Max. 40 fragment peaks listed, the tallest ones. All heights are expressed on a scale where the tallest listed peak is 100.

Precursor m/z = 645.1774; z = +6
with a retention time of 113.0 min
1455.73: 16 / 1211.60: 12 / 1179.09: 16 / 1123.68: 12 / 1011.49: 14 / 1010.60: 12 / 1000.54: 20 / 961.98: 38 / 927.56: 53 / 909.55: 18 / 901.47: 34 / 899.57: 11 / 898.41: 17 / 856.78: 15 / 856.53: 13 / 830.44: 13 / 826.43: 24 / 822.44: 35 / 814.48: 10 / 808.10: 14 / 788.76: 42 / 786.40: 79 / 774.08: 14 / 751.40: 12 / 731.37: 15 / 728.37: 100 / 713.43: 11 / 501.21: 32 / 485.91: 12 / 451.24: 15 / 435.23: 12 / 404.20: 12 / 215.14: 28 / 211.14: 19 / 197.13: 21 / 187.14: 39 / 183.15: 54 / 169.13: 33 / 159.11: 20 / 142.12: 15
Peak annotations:
  961.98 y16++
  1179.09 y20++
  786.40 y20+++
  731.37 b6
  830.44 b7 +V
  901.47 b8 +A
  451.24 b8++
  1000.54 b9 +V
  435.23 internal PSLH
Likeliest peptide: MAC(+57.02)RVLVAVLSVPLPSLHPEFDRFVETDKSPVEK, low, 60%

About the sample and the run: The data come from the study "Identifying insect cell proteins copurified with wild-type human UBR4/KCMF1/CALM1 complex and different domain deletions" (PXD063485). The sample was sourced from Trichoplusia ni. The digesting enzyme was trypsin. For these measurements the instrument was Orbitrap Exploris 480 and fragmentation was done by HCD.